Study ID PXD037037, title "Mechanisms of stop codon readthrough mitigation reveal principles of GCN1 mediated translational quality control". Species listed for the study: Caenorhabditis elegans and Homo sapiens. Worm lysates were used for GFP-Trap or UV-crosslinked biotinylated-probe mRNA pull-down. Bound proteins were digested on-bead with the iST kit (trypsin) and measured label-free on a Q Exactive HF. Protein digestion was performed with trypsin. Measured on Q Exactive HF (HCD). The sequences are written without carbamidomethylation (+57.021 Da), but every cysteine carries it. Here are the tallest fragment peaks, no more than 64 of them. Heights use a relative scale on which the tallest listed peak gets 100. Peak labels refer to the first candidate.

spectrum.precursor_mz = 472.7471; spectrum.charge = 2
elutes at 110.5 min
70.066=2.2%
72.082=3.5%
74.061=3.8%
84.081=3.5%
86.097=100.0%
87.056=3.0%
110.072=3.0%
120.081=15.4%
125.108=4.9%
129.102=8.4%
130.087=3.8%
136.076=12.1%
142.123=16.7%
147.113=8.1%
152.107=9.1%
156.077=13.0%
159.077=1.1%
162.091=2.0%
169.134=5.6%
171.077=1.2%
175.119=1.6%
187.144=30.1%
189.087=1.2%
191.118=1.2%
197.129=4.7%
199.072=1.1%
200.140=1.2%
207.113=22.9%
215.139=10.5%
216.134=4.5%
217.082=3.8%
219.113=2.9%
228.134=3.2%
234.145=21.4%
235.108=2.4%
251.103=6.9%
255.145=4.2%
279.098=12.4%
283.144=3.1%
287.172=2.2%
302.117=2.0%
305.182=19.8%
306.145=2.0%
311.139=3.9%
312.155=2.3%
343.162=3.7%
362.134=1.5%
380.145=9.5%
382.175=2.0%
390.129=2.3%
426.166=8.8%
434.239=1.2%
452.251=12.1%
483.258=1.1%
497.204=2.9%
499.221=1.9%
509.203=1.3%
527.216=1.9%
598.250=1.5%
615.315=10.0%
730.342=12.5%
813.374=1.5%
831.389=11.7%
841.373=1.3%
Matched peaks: 156.08 [y1 +H]; 255.15 [y2 +V]; 483.26 [y4 +DI]; 235.11 [b2 +SF]; 207.11 [a2]; 343.16 [int NLD]; 72.08 [V immonium]; 86.10 [L/I immonium]; 87.06 [N immonium]; 110.07 [H immonium]; 120.08 [F immonium]
Likeliest peptide: SFNLDIVH
ID confidence: fairly confident, 95%
Calculated monoisotopic mass: 943.4763 Da
Intensity explained: 36%
Cleavages seen: 4 of 7
Source protein: Epimerase domain-containing protein (perm-1, Q22090)
Measured neutral mass: 943.480 Da
Residues the ladder does not order: S1-F2, N3-L4, D5-I6